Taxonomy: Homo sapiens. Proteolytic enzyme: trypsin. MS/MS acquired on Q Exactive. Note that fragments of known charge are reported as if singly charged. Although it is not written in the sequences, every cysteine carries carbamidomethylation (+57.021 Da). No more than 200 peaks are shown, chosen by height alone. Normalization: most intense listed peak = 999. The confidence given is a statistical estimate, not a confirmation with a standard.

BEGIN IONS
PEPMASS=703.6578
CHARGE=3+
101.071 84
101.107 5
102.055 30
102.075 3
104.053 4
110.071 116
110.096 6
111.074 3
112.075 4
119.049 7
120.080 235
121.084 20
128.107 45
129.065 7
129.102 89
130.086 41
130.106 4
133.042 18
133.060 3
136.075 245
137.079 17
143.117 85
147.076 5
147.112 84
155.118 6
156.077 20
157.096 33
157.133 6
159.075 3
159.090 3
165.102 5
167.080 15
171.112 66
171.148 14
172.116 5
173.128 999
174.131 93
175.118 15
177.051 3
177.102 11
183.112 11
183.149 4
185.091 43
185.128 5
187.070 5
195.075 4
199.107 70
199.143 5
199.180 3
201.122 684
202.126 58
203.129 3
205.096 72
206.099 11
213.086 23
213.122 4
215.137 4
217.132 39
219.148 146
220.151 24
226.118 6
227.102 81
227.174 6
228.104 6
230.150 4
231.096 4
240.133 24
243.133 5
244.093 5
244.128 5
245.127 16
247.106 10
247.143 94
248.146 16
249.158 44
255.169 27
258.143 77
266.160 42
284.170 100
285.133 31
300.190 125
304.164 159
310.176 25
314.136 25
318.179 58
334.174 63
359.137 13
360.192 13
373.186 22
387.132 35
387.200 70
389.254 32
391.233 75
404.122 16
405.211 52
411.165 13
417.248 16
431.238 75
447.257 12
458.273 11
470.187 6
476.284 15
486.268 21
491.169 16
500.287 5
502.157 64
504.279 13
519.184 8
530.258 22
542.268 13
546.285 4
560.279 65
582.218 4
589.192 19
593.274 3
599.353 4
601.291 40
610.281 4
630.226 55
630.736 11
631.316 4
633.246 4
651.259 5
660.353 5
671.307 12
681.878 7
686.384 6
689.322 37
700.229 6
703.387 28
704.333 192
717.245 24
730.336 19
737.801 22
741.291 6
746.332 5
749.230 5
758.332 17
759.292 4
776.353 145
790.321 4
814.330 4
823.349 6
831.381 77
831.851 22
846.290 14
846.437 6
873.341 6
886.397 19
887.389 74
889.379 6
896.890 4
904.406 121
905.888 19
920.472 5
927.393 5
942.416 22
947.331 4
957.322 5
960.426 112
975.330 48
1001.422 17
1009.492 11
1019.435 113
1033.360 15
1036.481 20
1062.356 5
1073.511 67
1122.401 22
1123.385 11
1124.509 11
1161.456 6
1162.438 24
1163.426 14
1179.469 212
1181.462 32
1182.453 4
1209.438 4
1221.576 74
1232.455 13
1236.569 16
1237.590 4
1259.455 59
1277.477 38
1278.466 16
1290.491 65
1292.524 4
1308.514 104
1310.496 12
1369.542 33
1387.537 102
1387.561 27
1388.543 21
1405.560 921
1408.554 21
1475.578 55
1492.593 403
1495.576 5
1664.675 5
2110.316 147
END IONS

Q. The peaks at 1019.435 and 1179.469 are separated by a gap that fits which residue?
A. The two peaks differ by 160.034; this matches cysteine (C) with carbamidomethylation, residue mass 160.031.

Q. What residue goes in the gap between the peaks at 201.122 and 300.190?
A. Taking the difference yields 99.068, in agreement with valine (V), residue mass 99.068.

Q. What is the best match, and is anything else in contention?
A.
1. TVVFGLSPECDQSEEFHK (99%)

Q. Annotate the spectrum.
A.
| m/z | ion |
|---|---|
| 101.071 | Q immonium |
| 101.107 | K immonium |
| 102.055 | E immonium |
| 102.075 | Q immonium iso1 |
| 110.071 | H immonium |
| 111.074 | H immonium iso1 |
| 120.080 | F immonium |
| 121.084 | F immonium iso1 |
| 129.102 | y1-H2O |
| 130.086 | y1-NH3 |
| 130.106 | y1-H2O iso1 |
| 133.042 | C(cam) immonium |
| 143.117 | internal-GL-CO |
| 147.112 | y1 |
| 157.096 | internal-SP-CO |
| 167.080 | internal-SP-H2O |
| 171.112 | internal-GL |
| 171.148 | internal-VV-CO |
| 172.116 | internal-GL iso1 |
| 173.128 | a2 |
| 174.131 | a2 iso1 |
| 177.102 | internal-FG-CO |
| 183.112 | b2-H2O |
| 185.091 | internal-SP |
| 199.107 | internal-PE-CO |
| 199.143 | internal-VV |
| 201.122 | b2 |
| 202.126 | b2 iso1 |
| 203.129 | b2 iso2 |
| 205.096 | internal-FG |
| 206.099 | internal-FG iso1 |
| 219.148 | internal-VF-CO |
| 220.151 | internal-VF-CO iso1 |
| 227.102 | internal-PE |
| 228.104 | internal-PE iso1 |
| 240.133 | internal-GLS-H2O |
| 244.093 | internal-DQ |
| 247.143 | internal-VF |
| 248.146 | internal-VF iso1 |
| 258.143 | internal-GLS |
| 266.160 | y2-H2O |
| 284.170 | y2 |
| 285.133 | internal-FH |
| 300.190 | b3 |
| 304.164 | internal-VFG |
| 314.136 | internal-SPE |
| 318.179 | internal-FGL |
| 387.132 | internal-PEC |
| 404.122 | internal-CDQ |
| 405.211 | internal-FGLS |
| 417.248 | internal-VFGL |
| 431.238 | y3 |
| 447.257 | b4 |
| 476.284 | a5 |
| 486.268 | b5-H2O |
| 502.157 | internal-PECD |
| 504.279 | b5 |
| 542.268 | y4-H2O |
| 560.279 | y4 |
| 599.353 | b6-H2O |
| 671.307 | y5-H2O |
| 686.384 | b7-H2O |
| 689.322 | y5 |
| 717.245 | internal-PECDQS |
| 737.801 | y12-H2O 2+ |
| 776.353 | y6 |
| 831.851 | y14 2+ |
| 886.397 | y7-H2O |
| 887.389 | y7-NH3 |
| 904.406 | y7 |
| 1001.422 | y8-H2O |
| 1019.435 | y8 |
| 1161.456 | y9-H2O |
| 1162.438 | y9-NH3 |
| 1179.469 | y9 |
| 1290.491 | y10-H2O |
| 1308.514 | y10 |
| 1387.561 | y11-H2O |
| 1405.560 | y11 |
| 1475.578 | y12-NH3 |
| 1492.593 | y12 |

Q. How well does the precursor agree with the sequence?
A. Calculated m/z: 703.6580; error: -0.2 ppm.